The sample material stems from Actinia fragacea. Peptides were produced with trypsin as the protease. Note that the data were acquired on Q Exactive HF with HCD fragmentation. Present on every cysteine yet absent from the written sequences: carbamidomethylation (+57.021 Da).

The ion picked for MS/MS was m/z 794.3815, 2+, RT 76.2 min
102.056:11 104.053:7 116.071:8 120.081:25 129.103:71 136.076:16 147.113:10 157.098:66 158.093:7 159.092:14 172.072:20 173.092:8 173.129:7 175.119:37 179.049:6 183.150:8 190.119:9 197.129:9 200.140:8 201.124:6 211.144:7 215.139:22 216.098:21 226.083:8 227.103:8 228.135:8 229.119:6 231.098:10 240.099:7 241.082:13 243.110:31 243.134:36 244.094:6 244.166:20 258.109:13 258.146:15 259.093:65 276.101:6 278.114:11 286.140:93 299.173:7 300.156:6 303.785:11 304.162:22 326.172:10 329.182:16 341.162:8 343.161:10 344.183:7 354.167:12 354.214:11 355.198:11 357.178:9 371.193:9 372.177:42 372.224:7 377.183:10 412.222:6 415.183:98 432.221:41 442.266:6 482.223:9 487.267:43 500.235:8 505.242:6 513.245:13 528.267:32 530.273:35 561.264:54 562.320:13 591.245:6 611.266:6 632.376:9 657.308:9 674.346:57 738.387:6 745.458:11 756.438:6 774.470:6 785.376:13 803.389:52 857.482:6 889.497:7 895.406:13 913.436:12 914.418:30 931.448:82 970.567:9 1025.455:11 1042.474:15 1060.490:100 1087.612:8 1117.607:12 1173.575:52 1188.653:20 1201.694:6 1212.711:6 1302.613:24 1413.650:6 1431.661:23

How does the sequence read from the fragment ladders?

Precursor m/z = 794.3815, charge = 2+, neutral mass = 1586.748 Da.

y ladder, starting at 19.018 for water plus a proton, read from the C-terminus:
y1 175.119: +156.101 = R
y2 304.162: +129.043 = E
y3 432.221: +128.059 = Q
y4 561.264: +129.043 = E
y5 674.346: +113.082 = L/I
y6 803.389: +129.043 = E
y7 931.448: +128.059 = Q
y8 1060.490: +129.042 = E
y9 1173.575: +113.085 = L/I
y10 1302.613: +129.038 = E
y11 1431.661: +129.048 = E
What is left from the last y ion to MH+: 156.09 = possibly R, or G + V

b series, N-terminal end first, starting from the mass of a proton (1.007):
b 157.098: +156.091 = possibly R, or G + V
b 286.140: +129.042 = E
b 415.183: +129.043 = E
b 528.267: +113.084 = L/I
b 657.308: +129.041 = E
b 785.376: +128.068 = Q
b 914.418: +129.042 = E
b 1413.650: +499.232 = a stretch that the mass alone does not identify
End of the b ladder to MH+ - H2O: 156.10 = R

Together the steps give (156.091 Da)EELEQELEQER, with each open stretch written as its mass. L is written for L/I.

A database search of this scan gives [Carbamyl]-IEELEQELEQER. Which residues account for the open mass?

156.091 Da is [Carbamyl]-I, whose residues add up to 156.090.
Calculated mass 1586.742 Da; observed 1586.748 Da.

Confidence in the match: 0.90
Fragment ions: imm(E) at 102.056, a1 at 129.103, b1 at 157.098, y1-NH3 at 158.093, y1 at 175.119, internal-EL-CO at 215.139, internal-EE-CO at 231.098, internal-EQ-H2O at 240.099, internal-EE-H2O at 241.082, internal-EL at 243.134, internal-EQ at 258.109, a2 at 258.146, internal-EE at 259.093, b2 at 286.140, y2 at 304.162, internal-EEL-H2O at 354.167, internal-LEQ at 371.193, internal-EEL at 372.177, b3 at 415.183, y3 at 432.221, internal-ELEQ at 500.235, b4 at 528.267, y4 at 561.264, b5 at 657.308, y5 at 674.346, b6 at 785.376, y6 at 803.389, y7-H2O at 913.436, b7 at 914.418, y7 at 931.448, y8-H2O at 1042.474, y8 at 1060.490, y9 at 1173.575, y10 at 1302.613, b11 at 1413.650, y11 at 1431.661